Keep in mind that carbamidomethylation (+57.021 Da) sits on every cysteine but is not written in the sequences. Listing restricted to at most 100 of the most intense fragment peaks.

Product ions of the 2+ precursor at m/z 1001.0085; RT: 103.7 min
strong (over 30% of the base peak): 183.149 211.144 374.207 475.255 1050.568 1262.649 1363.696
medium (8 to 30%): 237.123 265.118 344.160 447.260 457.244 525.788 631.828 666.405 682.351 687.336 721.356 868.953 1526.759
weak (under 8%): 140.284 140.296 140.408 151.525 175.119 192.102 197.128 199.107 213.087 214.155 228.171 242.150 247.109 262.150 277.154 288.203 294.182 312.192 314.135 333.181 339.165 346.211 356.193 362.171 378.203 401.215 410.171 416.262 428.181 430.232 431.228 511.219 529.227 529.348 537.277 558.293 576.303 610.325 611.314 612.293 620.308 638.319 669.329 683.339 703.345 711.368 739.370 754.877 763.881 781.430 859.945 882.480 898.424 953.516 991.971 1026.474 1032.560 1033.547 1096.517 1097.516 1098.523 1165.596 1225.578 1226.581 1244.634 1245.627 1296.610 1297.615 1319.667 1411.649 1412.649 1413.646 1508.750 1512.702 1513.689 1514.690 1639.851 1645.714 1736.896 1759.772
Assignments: y1 +R = 175.12; y2 +I = 288.20; y4 +GA = 416.26; y5 +L = 529.35; y6 +H = 666.41; y7 +D = 781.43; y8 +T = 882.48; y9 +A = 953.52; y10 +P = 1050.57; y10²⁺ = 525.79; y11 +D = 1165.60; y12 +P = 1262.65; y12²⁺ = 631.83; y13 +T = 1363.70; y13²⁺ = 682.35; y14 +Y = 1526.76; y14²⁺ = 763.88; y15 +I = 1639.85; y16 +P = 1736.90; y16²⁺ = 868.95; b2 +YT = 265.12; b3 +P = 362.17; b4 +I = 475.26; b5 +Y = 638.32; b6 +T = 739.37; y10-H2O = 1032.56; y10-NH3 = 1033.55; y12-H2O = 1244.63; y12-NH3 = 1245.63; y14-H2O = 1508.75; y14-H2O²⁺ = 754.88; y16-H2O²⁺ = 859.95; b2-H2O = 247.11; b3-H2O = 344.16; b4-H2O = 457.24; b5-H2O = 620.31; b6-H2O = 721.36; a2 = 237.12; a4 = 447.26; a5 = 610.33; a6 = 711.37; internal-PI-CO = 183.15; internal-TP = 199.11; internal-PI = 211.14; internal-PD = 213.09; internal-LGA = 242.15; internal-IY = 277.15; internal-TPI-H2O = 294.18; internal-TPI = 312.19; internal-TPD = 314.14; internal-PIY = 374.21; internal-IYT = 378.20; internal-PIYTPD = 687.34
Call: YTPIYTPDPATDHLGAIR - confident, 99%
PTMs: none
Formula: C91H137N23O28
Monoisotopic mass: 2000.0003 Da
Precursor mass error: +1.1 ppm
Backbone bonds with an ion: 15 of 17
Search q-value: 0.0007
Specificity: one end was not made by the enzyme
Residues whose order the peaks leave open: Y1-T2, G15-A16

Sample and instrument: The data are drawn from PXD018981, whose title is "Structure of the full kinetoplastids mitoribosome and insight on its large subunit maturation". Species listed for the study: Leishmania tarentolae and Trypanosoma cruzi cruzi. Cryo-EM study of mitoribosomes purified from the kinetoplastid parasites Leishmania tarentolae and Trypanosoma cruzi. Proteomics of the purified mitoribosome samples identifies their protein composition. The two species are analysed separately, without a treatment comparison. Proteins precipitated in cold ammonium acetate/methanol, digested with trypsin, analysed by nanoLC-MS/MS on a Q Exactive Plus with EASY-nanoLC 1000, label-free. Proteins were cut into peptides with trypsin. The data were collected using HCD fragmentation.